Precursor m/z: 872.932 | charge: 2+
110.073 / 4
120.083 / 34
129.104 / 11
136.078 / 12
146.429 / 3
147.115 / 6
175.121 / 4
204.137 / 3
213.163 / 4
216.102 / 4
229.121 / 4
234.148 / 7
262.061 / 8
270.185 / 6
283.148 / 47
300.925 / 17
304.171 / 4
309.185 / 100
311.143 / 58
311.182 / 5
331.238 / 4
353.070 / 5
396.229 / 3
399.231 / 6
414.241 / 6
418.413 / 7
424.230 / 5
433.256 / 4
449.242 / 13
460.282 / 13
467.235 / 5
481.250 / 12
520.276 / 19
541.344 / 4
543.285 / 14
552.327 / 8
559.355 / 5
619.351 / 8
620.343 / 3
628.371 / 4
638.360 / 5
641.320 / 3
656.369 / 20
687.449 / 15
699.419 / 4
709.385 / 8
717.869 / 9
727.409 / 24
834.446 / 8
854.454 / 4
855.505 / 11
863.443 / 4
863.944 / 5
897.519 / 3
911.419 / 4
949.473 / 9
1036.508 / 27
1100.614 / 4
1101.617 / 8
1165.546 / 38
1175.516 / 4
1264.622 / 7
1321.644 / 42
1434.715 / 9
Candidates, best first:
#1 FYIGVESDSQVASQSK [99%]
Share of listed intensity explained: 51%
Measured neutral mass: 1743.849 Da
Order not fixed by the main ion series: F1-Y2, S9-Q10, S13-Q14
Assigned peaks: 147.115 y1 | 234.148 y2 | 449.242 y4 | 520.276 y5 | 619.351 y6 | 834.446 y8 | 949.473 y9 | 1036.508 y10 | 1165.546 y11 | 1264.622 y12 | 1321.644 y13 | 717.869 y14++ | 311.143 b2 | 424.230 b3 | 481.250 b4 | 129.104 y1-H2O | 283.148 a2 | 216.102 int. SQ | 229.121 int. VE | 270.185 int. IGV | 399.231 int. IGVE | 120.083 imm F | 136.078 imm Y

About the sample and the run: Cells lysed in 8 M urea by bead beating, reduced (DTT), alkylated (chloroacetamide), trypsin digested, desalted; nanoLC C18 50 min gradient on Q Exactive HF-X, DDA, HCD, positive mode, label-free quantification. Recorded for this sample: material: bacterial cells; medium: meat simulation medium; time: exponential growth phase. Enzyme: trypsin. Precursors were fragmented using HCD; instrument: Q Exactive HF-X.